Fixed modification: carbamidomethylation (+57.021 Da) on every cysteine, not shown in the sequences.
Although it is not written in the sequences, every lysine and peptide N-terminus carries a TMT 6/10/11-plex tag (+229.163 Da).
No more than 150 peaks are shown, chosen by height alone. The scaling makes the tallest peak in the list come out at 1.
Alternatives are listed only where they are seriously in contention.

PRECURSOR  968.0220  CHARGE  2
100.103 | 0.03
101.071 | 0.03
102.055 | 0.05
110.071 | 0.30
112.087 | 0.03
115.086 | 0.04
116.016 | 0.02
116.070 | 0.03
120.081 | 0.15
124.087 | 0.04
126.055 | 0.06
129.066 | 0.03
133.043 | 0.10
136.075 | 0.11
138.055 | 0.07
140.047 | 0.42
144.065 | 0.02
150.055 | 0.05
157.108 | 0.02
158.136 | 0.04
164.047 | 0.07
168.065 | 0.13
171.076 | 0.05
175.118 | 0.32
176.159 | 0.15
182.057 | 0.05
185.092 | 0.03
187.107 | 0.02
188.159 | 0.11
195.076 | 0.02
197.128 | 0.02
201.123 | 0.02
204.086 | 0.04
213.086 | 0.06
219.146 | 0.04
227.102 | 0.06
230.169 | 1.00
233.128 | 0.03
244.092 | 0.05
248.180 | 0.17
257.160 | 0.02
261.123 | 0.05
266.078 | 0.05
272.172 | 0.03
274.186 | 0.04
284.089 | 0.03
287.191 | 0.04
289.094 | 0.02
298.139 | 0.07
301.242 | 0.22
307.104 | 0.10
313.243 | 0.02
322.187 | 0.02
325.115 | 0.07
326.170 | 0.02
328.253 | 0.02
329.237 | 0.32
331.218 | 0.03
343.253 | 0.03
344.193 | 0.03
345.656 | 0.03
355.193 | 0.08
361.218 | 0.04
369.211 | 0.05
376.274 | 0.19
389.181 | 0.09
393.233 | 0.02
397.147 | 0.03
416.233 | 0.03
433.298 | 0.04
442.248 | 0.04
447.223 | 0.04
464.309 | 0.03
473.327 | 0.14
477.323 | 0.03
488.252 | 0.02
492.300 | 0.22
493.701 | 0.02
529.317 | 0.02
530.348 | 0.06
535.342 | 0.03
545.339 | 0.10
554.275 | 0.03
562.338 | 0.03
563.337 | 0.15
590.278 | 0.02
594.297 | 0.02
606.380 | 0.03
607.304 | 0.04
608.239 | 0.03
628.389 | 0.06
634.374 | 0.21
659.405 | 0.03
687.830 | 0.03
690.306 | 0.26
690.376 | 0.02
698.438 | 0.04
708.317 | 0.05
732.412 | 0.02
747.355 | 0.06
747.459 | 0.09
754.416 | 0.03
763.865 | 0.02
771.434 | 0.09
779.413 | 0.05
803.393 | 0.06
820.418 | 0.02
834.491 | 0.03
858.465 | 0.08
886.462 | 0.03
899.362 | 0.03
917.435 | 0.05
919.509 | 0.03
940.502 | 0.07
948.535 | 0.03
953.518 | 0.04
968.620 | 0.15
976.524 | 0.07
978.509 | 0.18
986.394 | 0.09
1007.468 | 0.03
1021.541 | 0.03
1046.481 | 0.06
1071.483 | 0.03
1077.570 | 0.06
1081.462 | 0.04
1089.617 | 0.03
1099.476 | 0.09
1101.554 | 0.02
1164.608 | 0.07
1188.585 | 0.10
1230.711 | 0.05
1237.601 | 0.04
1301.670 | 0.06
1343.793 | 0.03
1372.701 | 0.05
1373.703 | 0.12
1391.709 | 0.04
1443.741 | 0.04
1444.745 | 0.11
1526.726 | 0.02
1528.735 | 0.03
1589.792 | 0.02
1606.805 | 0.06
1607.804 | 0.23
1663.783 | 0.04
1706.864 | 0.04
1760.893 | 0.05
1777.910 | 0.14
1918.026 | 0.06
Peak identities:
102.055: immonium E
112.087: immonium R-NH3
136.075: immonium Y
157.108: y1-H2O
175.118: y1
230.169: whole tag
257.160: y2-NH3
274.186: y2
298.139: PEA internal
301.242: a1
329.237: b1
344.193: y3-NH3
361.218: y3
464.309: a2
492.300: b2
535.342: a3
545.339: y5
563.337: b3
606.380: a4
634.374: b4
747.459: b5
771.434: y7
834.491: b6
858.465: y8
948.535: b7
1077.570: b8
1101.554: y10
1164.608: b9
1188.585: y11
1301.670: y12
1372.701: y13
1443.741: y14
1606.805: y15
Sequence: VYAALSNESPEAISVR [99%]
Modifications: only the fixed ones
Calculated mass: 1934.0312 Da
Error: -0.9 ppm
Matched intensity: 35%
Backbone bonds with an ion: 13 of 15
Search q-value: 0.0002

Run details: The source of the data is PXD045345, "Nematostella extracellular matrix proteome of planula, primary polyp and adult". In terms of species, the sample is from Nematostella vectensis. Mesoglea decellularized with N-lauryl-sarcosinate and water washes; proteins solubilized in 1 M DTT at 90 °C, TCA precipitated, SP3 trypsin digestion, TMT10plex labelling pooled as TMT9plex, offline high pH RP fractionation, LC-MS/MS on Q Exactive. Digested with trypsin. The instrument was Q Exactive.